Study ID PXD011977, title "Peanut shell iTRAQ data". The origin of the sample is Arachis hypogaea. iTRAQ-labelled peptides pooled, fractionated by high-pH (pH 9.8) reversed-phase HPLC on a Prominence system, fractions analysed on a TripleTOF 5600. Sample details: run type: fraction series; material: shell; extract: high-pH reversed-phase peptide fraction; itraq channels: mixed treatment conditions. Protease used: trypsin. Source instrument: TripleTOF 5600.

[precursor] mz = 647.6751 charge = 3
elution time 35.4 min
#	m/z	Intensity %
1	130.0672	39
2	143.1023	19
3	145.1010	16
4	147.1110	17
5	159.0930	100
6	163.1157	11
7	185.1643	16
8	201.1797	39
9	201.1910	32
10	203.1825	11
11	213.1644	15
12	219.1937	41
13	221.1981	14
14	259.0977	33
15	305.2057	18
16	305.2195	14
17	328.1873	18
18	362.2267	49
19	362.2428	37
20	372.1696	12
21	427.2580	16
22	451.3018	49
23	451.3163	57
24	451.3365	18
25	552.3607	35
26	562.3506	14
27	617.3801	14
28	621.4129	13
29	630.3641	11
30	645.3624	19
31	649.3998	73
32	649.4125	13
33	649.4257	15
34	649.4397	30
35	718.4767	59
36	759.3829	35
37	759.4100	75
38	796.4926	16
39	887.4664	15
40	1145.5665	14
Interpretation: (+304.21)-GPWNWAEFPTK(+304.21)
Confidence in the match: 99%
Modified residues: an iTRAQ 8-plex tag on the N-terminus and an iTRAQ 8-plex tag on K11
Elemental formula: C79[13C]14H133N21[15N]2O22
Calculated monoisotopic mass: 1940.0406 Da
Share of listed intensity explained: 30%
Bond coverage: 6 of 10
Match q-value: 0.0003
Measured neutral mass: 1940.003 Da
Annotated peaks: [(159.0930, "imm W"), (451.3163, "y1"), (552.3607, "y2"), (617.3801, "a3"), (645.3624, "b3"), (649.4125, "y3"), (759.4100, "b4"), (796.4926, "y4"), (1145.5665, "b7")]